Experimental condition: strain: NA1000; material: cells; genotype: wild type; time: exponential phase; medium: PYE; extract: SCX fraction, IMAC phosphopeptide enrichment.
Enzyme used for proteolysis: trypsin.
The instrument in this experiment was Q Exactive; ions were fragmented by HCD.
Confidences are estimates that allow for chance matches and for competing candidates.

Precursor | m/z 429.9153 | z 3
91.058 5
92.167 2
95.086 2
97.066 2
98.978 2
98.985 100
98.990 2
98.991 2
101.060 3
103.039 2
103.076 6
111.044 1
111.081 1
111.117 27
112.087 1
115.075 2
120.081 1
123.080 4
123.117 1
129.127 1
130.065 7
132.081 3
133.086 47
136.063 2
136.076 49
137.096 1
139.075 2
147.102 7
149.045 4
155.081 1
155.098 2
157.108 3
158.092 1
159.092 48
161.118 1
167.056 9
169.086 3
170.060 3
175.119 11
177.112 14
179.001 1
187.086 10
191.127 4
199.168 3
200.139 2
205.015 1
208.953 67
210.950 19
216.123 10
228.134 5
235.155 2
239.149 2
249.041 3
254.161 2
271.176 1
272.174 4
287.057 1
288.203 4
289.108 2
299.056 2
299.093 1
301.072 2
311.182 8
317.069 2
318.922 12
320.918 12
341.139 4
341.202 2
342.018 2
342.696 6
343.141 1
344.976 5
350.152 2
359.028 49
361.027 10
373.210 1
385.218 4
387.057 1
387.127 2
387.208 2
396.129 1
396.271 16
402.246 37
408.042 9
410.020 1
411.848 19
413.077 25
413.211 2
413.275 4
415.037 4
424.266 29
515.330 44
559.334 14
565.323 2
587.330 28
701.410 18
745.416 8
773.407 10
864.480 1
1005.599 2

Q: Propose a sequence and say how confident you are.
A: RPGIYWINLR (confidence 99%)

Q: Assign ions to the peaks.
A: y1 175.12, y2 288.20, y3 402.25, y4 515.33, y5 701.41, y6 864.48, b2 254.16, b3 311.18, b4 424.27, b5 587.33, b6 773.41, b6++ 387.21, y1-H2O 157.11, y1-NH3 158.09, y2-NH3 271.18, y3-NH3 385.22, y5-NH3++ 342.70, a4 396.27, a5 559.33, a6 745.42, Imm-R-NH3 112.09, Imm-Y 136.08, Imm-W 159.09

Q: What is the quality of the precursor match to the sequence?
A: Calculation gives m/z 429.9155, hence an error of -0.5 ppm.